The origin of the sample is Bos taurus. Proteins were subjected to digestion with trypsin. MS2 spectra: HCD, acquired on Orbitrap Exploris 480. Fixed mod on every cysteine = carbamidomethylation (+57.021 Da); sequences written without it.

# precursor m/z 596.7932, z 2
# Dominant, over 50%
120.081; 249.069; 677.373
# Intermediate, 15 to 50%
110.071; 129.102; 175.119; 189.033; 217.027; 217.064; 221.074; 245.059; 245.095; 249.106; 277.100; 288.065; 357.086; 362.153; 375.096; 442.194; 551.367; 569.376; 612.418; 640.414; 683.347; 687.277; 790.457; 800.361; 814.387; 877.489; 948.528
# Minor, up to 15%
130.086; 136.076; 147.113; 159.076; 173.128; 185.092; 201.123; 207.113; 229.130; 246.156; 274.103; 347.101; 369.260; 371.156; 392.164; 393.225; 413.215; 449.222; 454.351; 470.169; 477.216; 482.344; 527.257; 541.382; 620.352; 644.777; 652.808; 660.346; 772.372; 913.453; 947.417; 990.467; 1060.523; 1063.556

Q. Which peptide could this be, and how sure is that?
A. M(ox)D(-h2o)ASLGNLFAR
Confidence in the match: high, 90%

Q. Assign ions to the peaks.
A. 175.119 is y1, 246.156 is y2, 393.225 is y3, 620.352 is y5, 677.373 is y6, 790.457 is y7, 877.489 is y8, 948.528 is y9, 245.059 is b2, 687.277 is b7, 800.361 is b8, 229.130 is y2-NH3, 660.346 is y6-NH3, 217.064 is a2, 120.081 is immonium F

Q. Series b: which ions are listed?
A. b2, b7 and b8.